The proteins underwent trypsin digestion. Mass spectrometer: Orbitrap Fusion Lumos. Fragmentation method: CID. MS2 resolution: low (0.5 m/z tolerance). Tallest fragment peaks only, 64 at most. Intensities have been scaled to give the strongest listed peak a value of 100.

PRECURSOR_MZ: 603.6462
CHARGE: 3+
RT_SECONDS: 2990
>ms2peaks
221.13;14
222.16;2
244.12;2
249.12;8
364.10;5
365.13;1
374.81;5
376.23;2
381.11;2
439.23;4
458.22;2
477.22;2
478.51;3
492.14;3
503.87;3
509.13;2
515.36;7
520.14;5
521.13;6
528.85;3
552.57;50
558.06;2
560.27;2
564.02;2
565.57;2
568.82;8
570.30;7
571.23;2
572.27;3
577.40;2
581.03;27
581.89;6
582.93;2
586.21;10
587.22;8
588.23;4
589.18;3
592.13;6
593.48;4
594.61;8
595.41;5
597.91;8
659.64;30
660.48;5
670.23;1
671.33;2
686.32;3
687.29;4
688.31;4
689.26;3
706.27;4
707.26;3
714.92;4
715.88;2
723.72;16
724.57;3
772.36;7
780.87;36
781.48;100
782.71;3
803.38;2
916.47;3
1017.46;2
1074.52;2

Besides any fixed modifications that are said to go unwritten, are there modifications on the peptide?
Yes, the peptide has a TMT 6/10/11-plex tag on K11.

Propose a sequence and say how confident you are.
TFDQLTPEESK(+229.16)ER
Chance of being right: 0.99

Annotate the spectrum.
503.87 y6(2+); 552.57 y7(2+); 659.64 y9(2+); 723.72 y10(2+); 780.87 y11(2+); 249.12 b2; 364.10 b3; 492.14 b4; 706.27 b6; 803.38 b7; 688.31 b6-18; 221.13 a2; 597.91 p-18(3+); 365.13 b3+i; 707.26 b6+i